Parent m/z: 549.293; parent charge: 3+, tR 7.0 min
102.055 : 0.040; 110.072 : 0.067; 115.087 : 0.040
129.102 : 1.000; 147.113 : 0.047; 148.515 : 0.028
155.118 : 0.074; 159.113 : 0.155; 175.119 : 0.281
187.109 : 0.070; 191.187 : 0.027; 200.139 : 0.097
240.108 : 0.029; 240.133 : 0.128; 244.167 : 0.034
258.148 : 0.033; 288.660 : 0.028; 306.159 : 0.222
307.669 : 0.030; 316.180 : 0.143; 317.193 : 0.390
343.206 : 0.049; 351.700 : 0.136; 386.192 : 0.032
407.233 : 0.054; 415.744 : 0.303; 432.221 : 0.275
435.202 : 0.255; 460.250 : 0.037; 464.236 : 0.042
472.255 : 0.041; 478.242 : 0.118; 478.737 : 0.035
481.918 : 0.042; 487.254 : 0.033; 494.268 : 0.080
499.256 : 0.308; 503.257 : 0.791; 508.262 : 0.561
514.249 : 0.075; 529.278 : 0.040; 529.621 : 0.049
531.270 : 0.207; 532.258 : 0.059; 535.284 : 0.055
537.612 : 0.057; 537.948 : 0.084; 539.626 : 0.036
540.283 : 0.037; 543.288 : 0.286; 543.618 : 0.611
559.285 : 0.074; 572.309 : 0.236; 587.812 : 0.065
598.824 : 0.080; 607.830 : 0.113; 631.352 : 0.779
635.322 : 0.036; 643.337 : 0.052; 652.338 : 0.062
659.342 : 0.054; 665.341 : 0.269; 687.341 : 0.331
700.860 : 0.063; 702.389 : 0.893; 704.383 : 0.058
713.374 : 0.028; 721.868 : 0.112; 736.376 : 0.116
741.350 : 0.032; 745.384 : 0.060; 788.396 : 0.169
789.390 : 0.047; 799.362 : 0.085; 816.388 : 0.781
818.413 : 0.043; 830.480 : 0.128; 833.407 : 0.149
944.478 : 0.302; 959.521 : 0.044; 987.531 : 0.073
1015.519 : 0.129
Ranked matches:
#1 SVRESQEKAKADAAR (99%)
Chemical formula: C66H116N24O25
Monoisotopic mass: 1644.8543 Da
Neutral mass: 1644.857 Da
Order not fixed by the main ion series: S1-V2
Marked peaks: y1 175.119 | y3 317.193 | y4 432.221 | y5 503.257 | y6 631.352 | y6 2+ 316.180 | y7 702.389 | y7 2+ 351.700 | y8 830.480 | y8 2+ 415.744 | y9 959.521 | y11 2+ 587.812 | y12 2+ 652.338 | b2 187.109 | b3 343.206 | b4 472.255 | b5 559.285 | b6 687.341 | b7 816.388 | b8 944.478 | b9 1015.519 | b9 2+ 508.262 | b10 2+ 572.309 | b11 2+ 607.830 | b12 2+ 665.341 | b13 2+ 700.860 | b14 2+ 736.376 | y6-NH3 2+ 307.669 | y8-NH3 2+ 407.233 | y10-H2O 2+ 535.284 | y13-NH3 2+ 721.868 | b7-NH3 799.362 | b8-NH3 2+ 464.236 | b9-H2O 2+ 499.256 | b11-H2O 2+ 598.824 | a2 159.113 | prec-H2O 3+ 543.288 | prec-NH3 3+ 543.618 | KA internal 200.139 | Imm-E 102.055

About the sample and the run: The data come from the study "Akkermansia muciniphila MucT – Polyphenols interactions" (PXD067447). The analysed material came from Akkermansia muciniphila ATCC BAA-835. Experimental condition: strain: MucT (ATCC BAA-835); material: cells; medium: basal medium; treatment: vehicle control; time: 21 h. Peptides were produced with trypsin as the protease. MS/MS on Orbitrap Exploris 480, fragmentation by HCD.